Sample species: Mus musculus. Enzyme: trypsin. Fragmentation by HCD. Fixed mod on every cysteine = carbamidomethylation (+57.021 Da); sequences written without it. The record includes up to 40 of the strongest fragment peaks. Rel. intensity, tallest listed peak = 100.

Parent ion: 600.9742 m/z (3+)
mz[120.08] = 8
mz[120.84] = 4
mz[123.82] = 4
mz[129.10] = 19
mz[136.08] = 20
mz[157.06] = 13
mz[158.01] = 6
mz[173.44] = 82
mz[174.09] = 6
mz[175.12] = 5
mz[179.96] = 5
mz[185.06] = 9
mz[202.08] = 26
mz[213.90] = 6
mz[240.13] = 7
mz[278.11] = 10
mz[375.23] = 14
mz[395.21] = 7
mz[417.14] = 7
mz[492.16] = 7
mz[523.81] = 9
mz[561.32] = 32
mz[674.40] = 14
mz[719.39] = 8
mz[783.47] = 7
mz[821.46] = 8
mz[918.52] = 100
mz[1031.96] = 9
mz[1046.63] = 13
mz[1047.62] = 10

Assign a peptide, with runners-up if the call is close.
  SNYNFEKPFLWLSR	0.99

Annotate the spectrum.
175.12 (y1), 375.23 (y3), 561.32 (y4), 674.40 (y5), 821.46 (y6), 918.52 (y7), 1046.63 (y8), 523.81 (y8(2+)), 202.08 (b2), 185.06 (b2-NH3), 174.09 (a2), 278.11 (int(NY)), 120.08 (Imm-F), 136.08 (Imm-Y)

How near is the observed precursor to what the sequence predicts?
Calculated m/z: 600.9738; error: +0.7 ppm.

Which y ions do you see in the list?
y1, y3, y4, y5, y6, y7 and y8.

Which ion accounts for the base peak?
The signal at m/z 918.52 is annotated y7: the last 7 residues (PFLWLSR), charge 1+.

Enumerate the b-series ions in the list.
b2.